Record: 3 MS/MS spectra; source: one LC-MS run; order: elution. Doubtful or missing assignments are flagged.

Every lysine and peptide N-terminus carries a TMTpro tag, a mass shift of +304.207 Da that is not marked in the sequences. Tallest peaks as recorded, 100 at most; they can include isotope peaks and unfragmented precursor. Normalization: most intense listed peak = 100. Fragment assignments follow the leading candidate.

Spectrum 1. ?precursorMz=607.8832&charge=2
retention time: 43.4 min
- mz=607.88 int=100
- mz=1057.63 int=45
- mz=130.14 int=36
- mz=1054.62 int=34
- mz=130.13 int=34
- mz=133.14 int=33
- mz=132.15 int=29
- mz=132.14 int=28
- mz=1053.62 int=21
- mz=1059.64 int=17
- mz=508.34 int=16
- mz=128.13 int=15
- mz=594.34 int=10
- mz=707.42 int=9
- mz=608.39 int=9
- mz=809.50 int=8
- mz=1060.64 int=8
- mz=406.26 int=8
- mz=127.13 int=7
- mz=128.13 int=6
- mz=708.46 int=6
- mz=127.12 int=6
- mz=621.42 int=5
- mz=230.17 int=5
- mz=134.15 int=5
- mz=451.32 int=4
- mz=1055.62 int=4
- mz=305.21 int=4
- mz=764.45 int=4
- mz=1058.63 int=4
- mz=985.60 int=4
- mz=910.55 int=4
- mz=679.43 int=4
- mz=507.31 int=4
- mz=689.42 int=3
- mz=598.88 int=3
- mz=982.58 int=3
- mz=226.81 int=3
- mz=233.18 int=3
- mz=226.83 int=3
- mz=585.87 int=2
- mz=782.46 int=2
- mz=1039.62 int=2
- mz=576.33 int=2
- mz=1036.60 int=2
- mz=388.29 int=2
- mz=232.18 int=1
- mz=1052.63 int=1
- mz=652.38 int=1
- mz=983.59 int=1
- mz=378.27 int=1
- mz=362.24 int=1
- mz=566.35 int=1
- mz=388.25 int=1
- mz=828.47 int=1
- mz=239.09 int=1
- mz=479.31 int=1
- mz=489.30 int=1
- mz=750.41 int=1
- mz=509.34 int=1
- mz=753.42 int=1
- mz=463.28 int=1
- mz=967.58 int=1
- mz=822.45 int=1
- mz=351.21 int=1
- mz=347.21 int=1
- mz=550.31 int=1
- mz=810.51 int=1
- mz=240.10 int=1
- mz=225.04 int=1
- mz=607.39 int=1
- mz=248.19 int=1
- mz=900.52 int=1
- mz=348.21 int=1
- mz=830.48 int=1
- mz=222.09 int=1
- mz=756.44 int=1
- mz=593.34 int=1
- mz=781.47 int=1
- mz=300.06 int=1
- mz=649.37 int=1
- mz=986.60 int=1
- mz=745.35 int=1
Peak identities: none
Candidate peptides: no peptide assigned

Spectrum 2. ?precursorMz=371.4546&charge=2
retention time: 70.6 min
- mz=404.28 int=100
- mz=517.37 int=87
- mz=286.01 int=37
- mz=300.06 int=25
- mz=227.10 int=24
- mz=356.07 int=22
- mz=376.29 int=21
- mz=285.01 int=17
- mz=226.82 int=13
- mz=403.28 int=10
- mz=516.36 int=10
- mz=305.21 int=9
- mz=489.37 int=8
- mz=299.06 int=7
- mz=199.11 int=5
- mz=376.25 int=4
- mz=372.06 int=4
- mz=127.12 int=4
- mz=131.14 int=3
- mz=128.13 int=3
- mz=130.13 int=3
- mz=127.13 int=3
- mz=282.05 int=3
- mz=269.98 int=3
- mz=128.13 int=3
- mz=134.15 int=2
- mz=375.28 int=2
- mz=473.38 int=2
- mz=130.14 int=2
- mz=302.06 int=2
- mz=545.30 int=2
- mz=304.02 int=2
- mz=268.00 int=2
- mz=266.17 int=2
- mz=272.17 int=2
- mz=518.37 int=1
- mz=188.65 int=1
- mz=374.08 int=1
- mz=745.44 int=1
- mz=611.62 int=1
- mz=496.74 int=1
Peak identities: none
Candidate peptides: no confident match

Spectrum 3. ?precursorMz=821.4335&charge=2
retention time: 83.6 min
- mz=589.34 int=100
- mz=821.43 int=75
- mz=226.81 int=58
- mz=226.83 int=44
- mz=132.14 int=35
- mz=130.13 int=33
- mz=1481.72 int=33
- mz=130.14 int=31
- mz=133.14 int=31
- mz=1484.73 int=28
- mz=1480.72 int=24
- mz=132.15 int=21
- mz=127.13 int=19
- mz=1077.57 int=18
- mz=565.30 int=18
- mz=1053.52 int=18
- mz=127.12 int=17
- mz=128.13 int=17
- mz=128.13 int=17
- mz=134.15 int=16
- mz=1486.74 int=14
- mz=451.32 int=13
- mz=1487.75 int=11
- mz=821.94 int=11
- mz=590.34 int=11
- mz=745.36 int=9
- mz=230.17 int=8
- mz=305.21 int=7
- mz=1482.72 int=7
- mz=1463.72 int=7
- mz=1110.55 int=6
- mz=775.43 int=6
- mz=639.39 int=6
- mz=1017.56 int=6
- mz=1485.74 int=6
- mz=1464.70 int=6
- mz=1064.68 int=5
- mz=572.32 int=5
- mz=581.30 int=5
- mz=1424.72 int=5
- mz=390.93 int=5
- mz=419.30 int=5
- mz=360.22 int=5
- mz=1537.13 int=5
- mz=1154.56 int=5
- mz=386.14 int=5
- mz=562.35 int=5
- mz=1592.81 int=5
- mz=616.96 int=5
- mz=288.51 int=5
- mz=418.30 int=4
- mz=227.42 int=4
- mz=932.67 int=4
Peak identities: none
Candidate peptides: no confident match

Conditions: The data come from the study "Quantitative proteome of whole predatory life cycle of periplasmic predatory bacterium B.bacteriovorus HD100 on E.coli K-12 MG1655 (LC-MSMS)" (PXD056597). The sample under study is from Bdellovibrio bacteriovorus HD100. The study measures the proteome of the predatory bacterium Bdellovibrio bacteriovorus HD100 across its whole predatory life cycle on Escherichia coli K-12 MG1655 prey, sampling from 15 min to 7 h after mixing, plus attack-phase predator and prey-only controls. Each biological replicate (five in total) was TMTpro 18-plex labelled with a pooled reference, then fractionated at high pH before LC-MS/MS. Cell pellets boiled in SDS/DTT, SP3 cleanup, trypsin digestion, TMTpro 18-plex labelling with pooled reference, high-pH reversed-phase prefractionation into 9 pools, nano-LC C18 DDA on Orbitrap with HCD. Experimental condition: strain: HD100 and K-12 MG1655; material: cell pellet; genotype: wild type; medium: Ca/HEPES buffer. Proteins were subjected to digestion with trypsin. Instrument | Orbitrap Fusion Lumos.